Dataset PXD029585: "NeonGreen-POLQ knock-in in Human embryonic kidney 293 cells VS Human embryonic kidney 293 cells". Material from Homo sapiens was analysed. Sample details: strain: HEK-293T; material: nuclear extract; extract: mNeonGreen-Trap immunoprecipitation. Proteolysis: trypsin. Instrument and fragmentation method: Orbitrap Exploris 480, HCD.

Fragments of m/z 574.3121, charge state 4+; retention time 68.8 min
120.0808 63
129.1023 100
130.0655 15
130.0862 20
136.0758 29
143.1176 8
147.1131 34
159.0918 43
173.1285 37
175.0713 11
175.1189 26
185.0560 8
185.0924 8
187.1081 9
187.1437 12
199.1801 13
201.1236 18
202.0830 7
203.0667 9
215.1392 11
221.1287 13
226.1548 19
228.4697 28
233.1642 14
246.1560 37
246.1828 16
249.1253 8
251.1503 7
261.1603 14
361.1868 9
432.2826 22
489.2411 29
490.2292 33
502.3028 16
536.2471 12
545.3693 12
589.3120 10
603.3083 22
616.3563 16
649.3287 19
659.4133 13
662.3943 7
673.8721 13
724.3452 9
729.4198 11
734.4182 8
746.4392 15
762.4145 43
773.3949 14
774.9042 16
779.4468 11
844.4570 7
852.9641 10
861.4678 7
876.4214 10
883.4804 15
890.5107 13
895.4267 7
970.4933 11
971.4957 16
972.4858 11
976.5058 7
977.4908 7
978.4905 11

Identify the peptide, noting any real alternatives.
TRDYLIKIIDDSDSNLSVVK - firm, 99%

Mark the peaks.
129.1023: y1-H2O
130.0862: y1-NH3
136.0758: imm. Y
147.1131: y1
173.1285: y3^2
246.1828: y2
432.2826: y4
502.3028: b8^2
536.2471: b4
545.3693: y5
616.3563: b10^2
649.3287: b5
659.4133: y6
673.8721: b11^2
729.4198: y7-NH3
734.4182: a6
746.4392: y7
762.4145: b6
774.9042: b13^2
861.4678: y8
890.5107: b7